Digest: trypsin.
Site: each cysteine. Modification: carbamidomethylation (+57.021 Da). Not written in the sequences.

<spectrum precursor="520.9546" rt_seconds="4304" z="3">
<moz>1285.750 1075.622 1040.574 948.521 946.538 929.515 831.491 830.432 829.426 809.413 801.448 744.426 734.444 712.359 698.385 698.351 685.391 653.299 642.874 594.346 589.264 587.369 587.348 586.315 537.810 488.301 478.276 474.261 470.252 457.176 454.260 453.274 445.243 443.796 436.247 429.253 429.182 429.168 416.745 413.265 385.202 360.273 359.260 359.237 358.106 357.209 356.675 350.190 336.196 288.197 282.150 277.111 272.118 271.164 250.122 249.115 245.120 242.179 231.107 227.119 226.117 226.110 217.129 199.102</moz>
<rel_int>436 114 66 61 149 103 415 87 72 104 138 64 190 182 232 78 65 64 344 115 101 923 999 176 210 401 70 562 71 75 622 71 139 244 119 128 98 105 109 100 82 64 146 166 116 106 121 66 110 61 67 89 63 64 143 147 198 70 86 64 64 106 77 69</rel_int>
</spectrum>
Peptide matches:
  EFPLKDPFVELVK - 99%
Calculated mass: 1559.8599 Da | Error: -11.5 ppm | Explained intensity: 37% | Cleavages seen: 8 of 12 | Precursor neutral mass: 1559.842 Da
Peaks accounted for:
ion	m/z
b2	277.111
int LKD	357.209
y3	359.260
int PLKD	454.260
y4	488.301
y9(2+)	537.810
int PFVEL	586.315
y5	587.369
y10(2+)	594.346
y11(2+)	642.874
b6-18	712.359
y6	734.444
b7-18	809.413
y7	831.491